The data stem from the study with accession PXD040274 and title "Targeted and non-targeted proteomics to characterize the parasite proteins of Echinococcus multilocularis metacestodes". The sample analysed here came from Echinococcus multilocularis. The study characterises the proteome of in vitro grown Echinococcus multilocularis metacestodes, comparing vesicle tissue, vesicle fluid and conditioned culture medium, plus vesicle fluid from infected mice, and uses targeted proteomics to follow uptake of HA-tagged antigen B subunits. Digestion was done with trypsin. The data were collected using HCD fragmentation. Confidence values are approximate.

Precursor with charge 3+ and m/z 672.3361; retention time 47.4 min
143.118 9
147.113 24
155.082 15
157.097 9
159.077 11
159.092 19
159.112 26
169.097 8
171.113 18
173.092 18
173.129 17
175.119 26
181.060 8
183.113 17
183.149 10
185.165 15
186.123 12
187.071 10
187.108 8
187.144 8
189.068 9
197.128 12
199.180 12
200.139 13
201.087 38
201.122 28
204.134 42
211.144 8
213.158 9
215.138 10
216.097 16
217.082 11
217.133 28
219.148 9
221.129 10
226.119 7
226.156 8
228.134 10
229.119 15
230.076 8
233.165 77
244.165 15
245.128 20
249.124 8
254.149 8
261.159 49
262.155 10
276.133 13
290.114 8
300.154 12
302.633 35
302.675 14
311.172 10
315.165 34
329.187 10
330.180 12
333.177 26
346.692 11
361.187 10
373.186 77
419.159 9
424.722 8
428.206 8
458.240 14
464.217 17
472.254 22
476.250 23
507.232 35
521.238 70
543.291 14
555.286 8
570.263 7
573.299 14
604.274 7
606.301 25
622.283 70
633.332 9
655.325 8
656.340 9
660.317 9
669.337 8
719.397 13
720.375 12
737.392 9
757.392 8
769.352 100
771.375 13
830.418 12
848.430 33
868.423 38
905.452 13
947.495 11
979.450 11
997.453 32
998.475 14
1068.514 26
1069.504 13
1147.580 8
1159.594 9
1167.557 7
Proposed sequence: FLSQPFQVAEVFTGMEGK [99%]
Modifications: none; Molecular formula: C93H139N21O27S; Calculated monoisotopic mass: 2013.9870 Da; Mass error: -0.3 ppm; Intensity explained: 69%; Cleavages seen: 15 of 17; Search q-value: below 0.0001; Protein's organism: Echinococcus multilocularis; Measured neutral mass: 2013.986 Da; Order not fixed by the main ion series: F1-L2, S3-Q4
Fragment matches:
* 143.118 = internal VA-28
* 147.113 = y1
* 159.077 = internal TG
* 171.113 = internal VA
* 173.092 = internal AE-28
* 173.129 = internal LS-28
* 183.113 = internal LS-18
* 186.123 = y2-18
* 187.071 = internal EG
* 187.108 = y2-17
* 189.068 = internal GM
* 200.139 = internal QV-28
* 201.087 = internal AE
* 201.122 = internal LS
* 204.134 = y2
* 216.097 = internal SQ
* 217.133 = internal PF-28
* 221.129 = internal FT-28
* 226.119 = internal QP
* 228.134 = internal QV
* 229.119 = internal EV
* 233.165 = a2
* 245.128 = internal PF
* 249.124 = internal FT
* 261.159 = b2
* 276.133 = internal FQ
* 290.114 = internal TGM
* 300.154 = internal VAE
* 315.165 = y3-18
* 330.180 = b3-18
* 333.177 = y3
* 373.186 = internal QPF
* 419.159 = internal TGME
* 458.240 = b4-18
* 464.217 = y4
* 472.254 = internal PFQV
* 476.250 = b4
* 521.238 = y5
* 543.291 = internal PFQVA
* 555.286 = b5-18
* 573.299 = b5
* 604.274 = y6-18
* 622.283 = y6
* 720.375 = b6
* 769.352 = y7
* 830.418 = b7-18
* 848.430 = b7
* 868.423 = y8
* 947.495 = b8
* 979.450 = y9-18
* 997.453 = y9
* 1068.514 = y10
* 1147.580 = b10
* 1167.557 = y11